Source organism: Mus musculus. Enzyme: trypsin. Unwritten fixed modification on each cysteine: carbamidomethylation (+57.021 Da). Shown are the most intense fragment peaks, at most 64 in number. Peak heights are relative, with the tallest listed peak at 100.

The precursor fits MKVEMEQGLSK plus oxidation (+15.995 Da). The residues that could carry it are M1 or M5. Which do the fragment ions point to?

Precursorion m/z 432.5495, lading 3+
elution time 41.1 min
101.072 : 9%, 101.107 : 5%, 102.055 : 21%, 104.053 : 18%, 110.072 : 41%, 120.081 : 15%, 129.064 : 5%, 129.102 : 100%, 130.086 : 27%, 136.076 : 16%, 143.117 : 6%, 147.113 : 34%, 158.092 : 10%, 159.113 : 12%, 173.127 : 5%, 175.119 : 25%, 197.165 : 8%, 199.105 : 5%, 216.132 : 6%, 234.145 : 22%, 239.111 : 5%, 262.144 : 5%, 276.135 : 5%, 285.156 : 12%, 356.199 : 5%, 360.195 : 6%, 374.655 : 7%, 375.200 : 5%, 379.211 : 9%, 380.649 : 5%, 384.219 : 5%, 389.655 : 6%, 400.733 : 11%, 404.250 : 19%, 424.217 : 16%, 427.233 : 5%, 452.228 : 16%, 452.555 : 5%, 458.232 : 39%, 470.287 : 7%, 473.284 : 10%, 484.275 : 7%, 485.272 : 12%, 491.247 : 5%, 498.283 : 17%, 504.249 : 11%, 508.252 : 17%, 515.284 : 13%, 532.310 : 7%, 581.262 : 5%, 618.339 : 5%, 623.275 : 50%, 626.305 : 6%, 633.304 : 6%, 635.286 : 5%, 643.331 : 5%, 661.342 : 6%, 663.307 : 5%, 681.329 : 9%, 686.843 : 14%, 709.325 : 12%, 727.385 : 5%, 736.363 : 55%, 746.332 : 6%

Checked against b2+ at 276.135, b3+ at 375.200 and b4+ at 504.249: M1 fits, no fit for M5. The position is M1, as in M(ox)KVEMEQGLSK.

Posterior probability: 98%
Fragment annotation: Imm-Q at 101.072, Imm-K at 101.107, Imm-E at 102.055, Imm-M at 104.053, y1-H2O+ at 129.102, y1-NH3+ at 130.086, y1+ at 147.113, y2-H2O+ at 216.132, y2+ at 234.145, b2+ at 276.135, b3+ at 375.200, y4+ at 404.250, b4+ at 504.249, y5-NH3+ at 515.284, y5+ at 532.310, b5+ at 635.286, y6-H2O+ at 643.331, y6+ at 661.342, b6-H2O+ at 746.332